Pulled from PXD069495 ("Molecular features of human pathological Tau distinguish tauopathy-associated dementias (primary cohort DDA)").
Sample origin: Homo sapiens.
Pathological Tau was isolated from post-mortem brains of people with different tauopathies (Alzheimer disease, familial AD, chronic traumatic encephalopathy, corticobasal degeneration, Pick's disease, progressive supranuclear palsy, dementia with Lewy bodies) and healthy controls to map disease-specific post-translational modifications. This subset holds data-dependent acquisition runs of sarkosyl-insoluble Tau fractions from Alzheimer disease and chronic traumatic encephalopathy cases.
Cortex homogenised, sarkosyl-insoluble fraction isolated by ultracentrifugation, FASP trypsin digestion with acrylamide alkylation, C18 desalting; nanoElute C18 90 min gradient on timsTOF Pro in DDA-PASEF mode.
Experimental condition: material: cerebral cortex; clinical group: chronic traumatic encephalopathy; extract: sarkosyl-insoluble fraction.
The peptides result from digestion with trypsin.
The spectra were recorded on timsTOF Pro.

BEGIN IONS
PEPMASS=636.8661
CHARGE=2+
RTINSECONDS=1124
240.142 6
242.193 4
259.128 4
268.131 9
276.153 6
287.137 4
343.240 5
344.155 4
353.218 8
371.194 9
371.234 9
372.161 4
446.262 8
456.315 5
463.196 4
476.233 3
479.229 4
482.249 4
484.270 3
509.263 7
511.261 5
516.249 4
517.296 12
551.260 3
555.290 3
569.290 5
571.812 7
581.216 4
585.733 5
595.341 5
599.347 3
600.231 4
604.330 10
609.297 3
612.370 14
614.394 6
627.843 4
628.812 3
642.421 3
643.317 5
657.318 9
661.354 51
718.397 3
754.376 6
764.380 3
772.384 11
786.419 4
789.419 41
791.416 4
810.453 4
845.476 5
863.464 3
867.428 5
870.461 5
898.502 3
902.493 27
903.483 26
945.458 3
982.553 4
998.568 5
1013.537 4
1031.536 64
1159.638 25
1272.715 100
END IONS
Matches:
#1 LKELQGSAAVEK: 99%
Chemical formula: C55H97N15O19
Explained intensity: 68%
Bond coverage: 10 of 11
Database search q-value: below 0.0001
Protein: Monoacylglycerol lipase ABHD6 (ABHD6, Q9BV23)
Protein's organism: Homo sapiens
Identified fragments:
259.128  y2-NH3
276.153  y2
287.137  GSAA internal
343.240  a3
344.155  QGSA internal
353.218  b3-H2O
371.194  ELQ internal
371.234  b3
446.262  y4
517.296  y5
555.290  b11-NH3++
571.812  y11-NH3++
595.341  b5-NH3
604.330  y6
612.370  b5
661.354  y7
772.384  y8-NH3
789.419  y8
898.502  b9
902.493  y9
1013.537  y10-H2O
1031.536  y10
1159.638  y11
1272.715  precursor